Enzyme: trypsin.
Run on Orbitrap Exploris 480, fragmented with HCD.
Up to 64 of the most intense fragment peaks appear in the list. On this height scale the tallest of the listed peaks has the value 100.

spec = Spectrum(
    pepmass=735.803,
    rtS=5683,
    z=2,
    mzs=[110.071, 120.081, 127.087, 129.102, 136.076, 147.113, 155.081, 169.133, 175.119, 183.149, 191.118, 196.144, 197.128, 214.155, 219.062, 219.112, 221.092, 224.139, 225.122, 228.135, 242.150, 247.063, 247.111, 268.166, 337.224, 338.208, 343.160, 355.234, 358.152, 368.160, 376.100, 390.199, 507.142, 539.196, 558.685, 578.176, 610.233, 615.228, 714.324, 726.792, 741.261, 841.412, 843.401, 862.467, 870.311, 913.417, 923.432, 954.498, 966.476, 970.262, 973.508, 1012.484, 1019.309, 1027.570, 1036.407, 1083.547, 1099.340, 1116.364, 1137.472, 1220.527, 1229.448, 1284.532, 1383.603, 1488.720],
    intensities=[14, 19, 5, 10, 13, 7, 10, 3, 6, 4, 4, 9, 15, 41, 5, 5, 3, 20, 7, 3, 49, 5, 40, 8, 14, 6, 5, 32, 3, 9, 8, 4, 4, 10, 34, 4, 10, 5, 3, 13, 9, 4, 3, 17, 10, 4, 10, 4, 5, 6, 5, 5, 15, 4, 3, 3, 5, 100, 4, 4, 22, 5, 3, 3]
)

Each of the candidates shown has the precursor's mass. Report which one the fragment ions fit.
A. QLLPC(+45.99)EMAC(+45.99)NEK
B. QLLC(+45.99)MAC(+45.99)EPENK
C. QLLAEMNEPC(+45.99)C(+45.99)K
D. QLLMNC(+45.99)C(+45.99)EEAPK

Choose A, QLLPC(+45.99)EMAC(+45.99)NEK. Matches (b and y ions) = 12 for A, 8 for B, 7 for C and 7 for D.

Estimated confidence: confident
Assigned peaks:
129.102	y1-H2O
147.113	y1
214.155	a2
224.139	b2-H2O
225.122	b2-NH3
242.150	b2
337.224	b3-H2O
338.208	b3-NH3
355.234	b3
376.100	int PC(+45.99)E
390.199	y3
507.142	int PC(+45.99)EM
539.196	y4
558.685	y9++
578.176	int PC(+45.99)EMA
610.233	y5
615.228	y10++
726.792	p-H2O++
870.311	y7
1019.309	y8
1099.340	y9-NH3
1116.364	y9
1229.448	y10